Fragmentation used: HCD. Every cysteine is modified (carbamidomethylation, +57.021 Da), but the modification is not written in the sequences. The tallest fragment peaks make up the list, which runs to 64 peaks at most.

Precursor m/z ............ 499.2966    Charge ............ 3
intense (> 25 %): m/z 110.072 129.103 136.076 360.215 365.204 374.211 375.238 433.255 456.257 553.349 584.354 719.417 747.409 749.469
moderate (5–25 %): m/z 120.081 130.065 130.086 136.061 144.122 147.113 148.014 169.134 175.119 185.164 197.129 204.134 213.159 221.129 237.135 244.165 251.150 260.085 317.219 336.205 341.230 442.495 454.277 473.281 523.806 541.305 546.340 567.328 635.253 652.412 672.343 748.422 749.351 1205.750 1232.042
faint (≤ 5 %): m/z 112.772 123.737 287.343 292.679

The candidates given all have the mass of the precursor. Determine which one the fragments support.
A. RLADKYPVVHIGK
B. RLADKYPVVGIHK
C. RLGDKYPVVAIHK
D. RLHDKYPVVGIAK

A, sequence RLADKYPVVHIGK. Matched b and y ions per candidate: 14 for A, 12 for B, 1 for C and 2 for D.

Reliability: firm, 99%
Ion assignments: Imm-H (110.072), y1-18 (129.103), y1-17 (130.086), Imm-Y (136.076), y1 (147.113), internal PV-28 (169.134), internal PV (197.129), y2 (204.134), internal VH (237.135), internal HI (251.150), b5^2 (292.679), y3 (317.219), internal VVH (336.205), b3 (341.230), b6-18^2 (365.204), b6^2 (374.211), y7^2 (375.238), internal PVVH (433.255), y4 (454.277), b4 (456.257), internal PVVHI (546.340), y5 (553.349), b5-17 (567.328), b5 (584.354), y6 (652.412), a6 (719.417), b6 (747.409), y7 (749.469)